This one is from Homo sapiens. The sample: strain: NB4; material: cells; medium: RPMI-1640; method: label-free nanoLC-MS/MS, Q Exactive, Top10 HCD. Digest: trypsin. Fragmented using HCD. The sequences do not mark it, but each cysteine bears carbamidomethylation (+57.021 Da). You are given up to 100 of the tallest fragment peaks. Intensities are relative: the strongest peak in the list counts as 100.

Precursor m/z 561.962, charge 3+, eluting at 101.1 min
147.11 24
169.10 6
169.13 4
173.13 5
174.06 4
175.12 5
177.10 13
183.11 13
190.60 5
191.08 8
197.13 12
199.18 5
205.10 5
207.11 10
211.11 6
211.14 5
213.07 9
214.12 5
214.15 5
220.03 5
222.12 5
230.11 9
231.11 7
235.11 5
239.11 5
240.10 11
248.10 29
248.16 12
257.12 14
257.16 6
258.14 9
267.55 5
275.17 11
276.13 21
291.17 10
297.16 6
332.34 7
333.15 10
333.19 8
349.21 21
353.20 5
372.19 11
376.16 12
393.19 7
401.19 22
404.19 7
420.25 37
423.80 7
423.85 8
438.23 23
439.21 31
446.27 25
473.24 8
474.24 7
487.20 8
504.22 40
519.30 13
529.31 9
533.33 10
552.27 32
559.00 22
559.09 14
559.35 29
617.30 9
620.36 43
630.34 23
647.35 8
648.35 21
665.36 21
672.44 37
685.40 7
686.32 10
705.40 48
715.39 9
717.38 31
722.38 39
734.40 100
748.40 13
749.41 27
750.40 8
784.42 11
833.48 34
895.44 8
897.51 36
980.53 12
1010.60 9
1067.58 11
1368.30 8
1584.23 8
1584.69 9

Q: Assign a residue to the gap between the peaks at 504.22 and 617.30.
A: Gap 113.08: leucine or isoleucine (L/I), residue mass 113.08.

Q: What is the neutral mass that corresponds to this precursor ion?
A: 1682.864 Da, i.e. (m/z − 1.00728) × 3.

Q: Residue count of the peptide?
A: 15 residues.

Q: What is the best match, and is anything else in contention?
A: (carb)-GFQQISFVNSIATTK
Chance of being right: 99%

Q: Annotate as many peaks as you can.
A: y1+ 147.11 | y2+ 248.16 | y3+ 349.21 | y4+ 420.25 | y5+ 533.33 | y6+ 620.36 | y7+ 734.40 | y8+ 833.48 | y9+ 980.53 | y10+ 1067.58 | b2+ 248.10 | b3+ 376.16 | b4+ 504.22 | b5+ 617.30 | y7-NH3+ 717.38 | b4-NH3+ 487.20 | b6-H2O+ 686.32 | int. FQQ 404.19

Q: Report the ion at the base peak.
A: That peak, m/z 734.40, is y7+: the last 7 residues (NSIATTK), charge 1+.

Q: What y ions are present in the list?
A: y1, y2, y3, y4, y5, y6, y7, y8, y9 and y10.